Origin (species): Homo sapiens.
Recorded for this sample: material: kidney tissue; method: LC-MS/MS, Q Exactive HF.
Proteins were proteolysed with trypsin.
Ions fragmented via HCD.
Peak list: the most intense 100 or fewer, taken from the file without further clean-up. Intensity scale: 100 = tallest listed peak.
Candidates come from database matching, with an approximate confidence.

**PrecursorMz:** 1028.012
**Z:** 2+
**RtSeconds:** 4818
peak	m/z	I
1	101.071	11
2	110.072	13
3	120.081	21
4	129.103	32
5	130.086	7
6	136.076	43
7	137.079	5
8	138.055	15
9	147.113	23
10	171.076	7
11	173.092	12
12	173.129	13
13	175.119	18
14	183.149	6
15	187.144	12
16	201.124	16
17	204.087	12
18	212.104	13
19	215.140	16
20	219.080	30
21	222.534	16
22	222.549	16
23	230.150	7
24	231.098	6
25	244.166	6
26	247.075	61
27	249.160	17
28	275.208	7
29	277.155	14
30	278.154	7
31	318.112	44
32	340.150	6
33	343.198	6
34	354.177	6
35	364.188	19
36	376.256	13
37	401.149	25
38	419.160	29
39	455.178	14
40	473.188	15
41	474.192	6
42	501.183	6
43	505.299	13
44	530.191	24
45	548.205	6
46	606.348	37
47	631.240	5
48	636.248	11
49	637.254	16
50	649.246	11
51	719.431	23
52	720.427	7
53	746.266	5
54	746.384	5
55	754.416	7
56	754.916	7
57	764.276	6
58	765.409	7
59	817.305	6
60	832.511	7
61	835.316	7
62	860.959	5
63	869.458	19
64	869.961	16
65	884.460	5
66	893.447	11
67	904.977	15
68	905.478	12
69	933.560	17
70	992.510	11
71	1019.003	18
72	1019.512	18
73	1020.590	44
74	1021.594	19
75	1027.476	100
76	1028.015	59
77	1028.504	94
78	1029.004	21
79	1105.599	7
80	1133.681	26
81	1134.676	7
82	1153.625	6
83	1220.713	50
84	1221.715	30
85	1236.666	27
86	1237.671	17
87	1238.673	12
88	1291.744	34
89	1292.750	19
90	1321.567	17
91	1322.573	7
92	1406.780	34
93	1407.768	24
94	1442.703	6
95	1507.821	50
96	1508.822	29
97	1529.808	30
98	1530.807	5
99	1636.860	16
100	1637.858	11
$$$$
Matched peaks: 129.103 [y1-18] | 130.086 [y1-17] | 147.113 [y1] | 173.092 [AT internal] | 173.129 [SL-28 internal] | 187.144 [TL-28 internal] | 201.124 [SL internal] | 215.140 [TL internal] | 219.080 [a2] | 230.150 [TK internal] | 231.098 [TE internal] | 247.075 [b2] | 275.208 [y2] | 318.112 [b3] | 376.256 [y3] | 401.149 [b4-18] | 419.160 [b4] | 505.299 [y4] | 530.191 [b5-18] | 548.205 [b5] | 606.348 [y5] | 631.240 [b6-18] | 649.246 [b6] | 719.431 [y6] | 746.266 [b7-18] | 754.416 [y14^2] | 754.916 [y14^2 13C] | 764.276 [b7] | 817.305 [b8-18] | 832.511 [y7] | 835.316 [b8] | 869.458 [y16^2] | 869.961 [y16^2 13C] | 904.977 [y17^2] | 905.478 [y17^2 13C] | 933.560 [y8] | 1019.003 [precursor-18^2] | 1019.512 [precursor-18^2 13C] | 1020.590 [y9] | 1021.594 [y9 13C] | 1028.015 [precursor^2] | 1133.681 [y10] | 1134.676 [y10 13C] | 1220.713 [y11] | 1221.715 [y11 13C] | 1291.744 [y12] | 1292.750 [y12 13C] | 1406.780 [y13] | 1507.821 [y14] | 1508.822 [y14 13C] | 1636.860 [y15] | 1637.858 [y15 13C]
Match: DMATETDASLSTLLTETKK
Reliability: very high, 99%
Elemental formula: C85H147N21O35S
Monoisotopic mass: 2054.0089 Da
Cleavages seen: 17 of 18
Organism: Homo sapiens
Precursor neutral mass: 2054.009 Da